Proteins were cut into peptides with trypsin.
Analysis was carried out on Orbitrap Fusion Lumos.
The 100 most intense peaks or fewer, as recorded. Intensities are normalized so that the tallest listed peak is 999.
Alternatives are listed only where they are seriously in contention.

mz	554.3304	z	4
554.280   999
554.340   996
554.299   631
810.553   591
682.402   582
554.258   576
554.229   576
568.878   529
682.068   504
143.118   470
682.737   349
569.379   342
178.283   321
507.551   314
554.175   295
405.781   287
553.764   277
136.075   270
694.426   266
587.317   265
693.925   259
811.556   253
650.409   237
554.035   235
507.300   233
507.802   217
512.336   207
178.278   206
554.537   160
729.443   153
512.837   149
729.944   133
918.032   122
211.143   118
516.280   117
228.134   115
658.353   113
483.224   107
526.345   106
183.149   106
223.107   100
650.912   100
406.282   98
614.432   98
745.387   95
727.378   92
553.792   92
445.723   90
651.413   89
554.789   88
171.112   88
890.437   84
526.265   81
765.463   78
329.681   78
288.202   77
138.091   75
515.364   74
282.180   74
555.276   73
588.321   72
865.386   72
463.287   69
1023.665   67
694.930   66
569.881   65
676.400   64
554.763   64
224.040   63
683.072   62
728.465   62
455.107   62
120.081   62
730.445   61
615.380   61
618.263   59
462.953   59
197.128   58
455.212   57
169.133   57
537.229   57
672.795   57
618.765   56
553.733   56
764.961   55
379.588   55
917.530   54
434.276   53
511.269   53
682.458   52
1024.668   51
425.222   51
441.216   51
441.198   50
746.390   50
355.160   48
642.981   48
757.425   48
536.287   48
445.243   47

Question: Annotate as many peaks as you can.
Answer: y4 at 515.364, y5 +V at 614.432, y7 +PV at 810.553, y7^2 at 405.781, y9 +NV at 1023.665, y9^2 at 512.336, y10^2 +L at 568.878, y10^3 at 379.588, y11^2 +Y at 650.409, y12^2 +S at 693.925, y12^3 at 462.953, y13^2 +A at 729.443, y14^2 +A at 764.961, y17^2 +AYA at 917.530, y19^3 +PL at 682.068, b2 +GI at 171.112, b8 at 757.425, b5-18 at 434.276, a2 at 143.118, internal VP-28 at 169.133, internal IP-28 at 183.149, internal VP at 197.128, internal IP at 211.143, internal LN at 228.134, internal PLA at 282.180, internal PLAY at 445.243, internal PLAYA at 516.280, internal PLAYAA at 587.317, Y immonium at 136.075, y7^2 M+1 at 406.282, y12^3 M+1 at 463.287, y9^2 M+1 at 512.837, y10^2 M+1 at 569.379, y10^2 M+2 at 569.881, internal PLAYAA M+1 at 588.321, y11^2 M+1 at 650.912, y11^2 M+2 at 651.413, y19^3 M+1 at 682.402, y19^3 M+2 at 682.737, y19^3 M+3 at 683.072, y12^2 M+1 at 694.426, y12^2 M+2 at 694.930, y13^2 M+1 at 729.944, y13^2 M+2 at 730.445, y14^2 M+1 at 765.463, y7 M+1 at 811.556, y9 M+1 at 1024.668

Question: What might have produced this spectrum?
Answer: GIPLAYAAASYLNVPVVIVRK
Confidence in the match: 99%

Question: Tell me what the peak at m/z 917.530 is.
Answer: m/z 917.530 is due to y17^2, that is, the last 17 residues (AYAAASYLNVPVVIVRK), charge 2+.

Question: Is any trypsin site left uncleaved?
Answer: missed=1; after R20.

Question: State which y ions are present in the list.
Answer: y4, y5, y7, y9, y10, y11, y12, y13, y14, y17 and y19.

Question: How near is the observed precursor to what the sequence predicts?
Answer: We calculate m/z 554.3307, so the error is -0.5 ppm.